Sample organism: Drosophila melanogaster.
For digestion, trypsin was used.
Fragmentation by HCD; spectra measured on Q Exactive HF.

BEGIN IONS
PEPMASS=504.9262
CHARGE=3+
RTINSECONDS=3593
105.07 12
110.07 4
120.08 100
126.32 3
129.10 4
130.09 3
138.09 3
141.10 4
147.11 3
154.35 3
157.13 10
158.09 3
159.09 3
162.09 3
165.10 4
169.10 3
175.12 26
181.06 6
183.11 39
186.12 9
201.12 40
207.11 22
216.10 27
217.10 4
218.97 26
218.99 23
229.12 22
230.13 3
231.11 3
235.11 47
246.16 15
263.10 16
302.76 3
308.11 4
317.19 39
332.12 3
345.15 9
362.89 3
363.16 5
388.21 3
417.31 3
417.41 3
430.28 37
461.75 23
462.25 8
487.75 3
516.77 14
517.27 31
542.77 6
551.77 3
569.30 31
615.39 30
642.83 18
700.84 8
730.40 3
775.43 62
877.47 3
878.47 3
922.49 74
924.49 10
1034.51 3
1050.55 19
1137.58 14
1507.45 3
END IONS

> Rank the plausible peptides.
LDFSQFC(+57.02)K(+57.02)LAAR
Reliability: 90%

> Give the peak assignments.
120.08 Imm-F | 922.49 y7 | 775.43 y6 | 235.11 int. FS | 201.12 a2 | 317.19 y3 | 430.28 y4 | 517.27 y8-NH3++ | 569.30 y9++ | 615.39 y5 | 216.10 int. SQ | 175.12 y1 | 461.75 y7++ | 229.12 b2 | 207.11 int. FS-CO | 1050.55 y8 | 642.83 y10++ | 263.10 int. DF | 246.16 y2 | 1137.58 y9 | 345.15 int. FSQ-H2O | 363.16 int. FSQ | 217.10 int. FS-H2O | 308.11 int. FC(+57.02) | 388.21 y6++ | 158.09 y1-NH3

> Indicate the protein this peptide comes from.
RH03361p (TpnC4, Q8SZM6), residues 65 to 76.

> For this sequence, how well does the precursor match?
The mass error is +0.8 ppm, as the calculated m/z is 504.9258.